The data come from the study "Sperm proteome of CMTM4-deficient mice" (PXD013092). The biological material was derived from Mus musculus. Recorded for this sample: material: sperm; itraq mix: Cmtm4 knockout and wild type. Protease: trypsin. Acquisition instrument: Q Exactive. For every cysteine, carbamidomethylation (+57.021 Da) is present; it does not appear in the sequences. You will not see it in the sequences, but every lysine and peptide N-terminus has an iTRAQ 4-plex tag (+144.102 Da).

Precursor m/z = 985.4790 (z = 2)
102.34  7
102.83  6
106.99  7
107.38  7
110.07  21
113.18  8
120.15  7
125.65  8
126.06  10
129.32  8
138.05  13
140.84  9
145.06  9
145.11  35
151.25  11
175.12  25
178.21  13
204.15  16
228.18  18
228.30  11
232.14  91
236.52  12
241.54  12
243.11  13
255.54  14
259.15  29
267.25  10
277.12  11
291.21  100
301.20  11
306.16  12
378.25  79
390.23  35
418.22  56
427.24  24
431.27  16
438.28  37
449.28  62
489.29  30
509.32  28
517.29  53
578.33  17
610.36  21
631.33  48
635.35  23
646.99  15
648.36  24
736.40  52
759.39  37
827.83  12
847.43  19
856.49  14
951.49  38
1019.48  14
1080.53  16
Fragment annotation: 145.11 (tag ion), 204.15 (a1), 232.14 (b1), 243.11 (NQ internal), 291.21 (y1), 378.25 (y2), 390.23 (a2), 418.22 (b2), 431.27 (y3-H2O), 449.28 (y3), 489.29 (a3), 517.29 (b3), 578.33 (y4), 631.33 (b4), 635.35 (y5), 736.40 (y6), 759.39 (b5), 847.43 (y7-NH3), 951.49 (y8), 1019.48 (b7), 1080.53 (y9)
Rank 1: SWVNQMESQTGEASK [firm]
Molecular formula: C77[13C]6H132N22[15N]2O29S | Precursor mass error: -1.0 ppm | Share of listed intensity explained: 64% | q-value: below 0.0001 | Protein: Ras GTPase-activating-like protein IQGAP1 (Iqgap1, Q9JKF1) | Location: 1097-1111 | Observed mass: 1968.943 Da | Residues whose order the peaks leave open: S8-Q9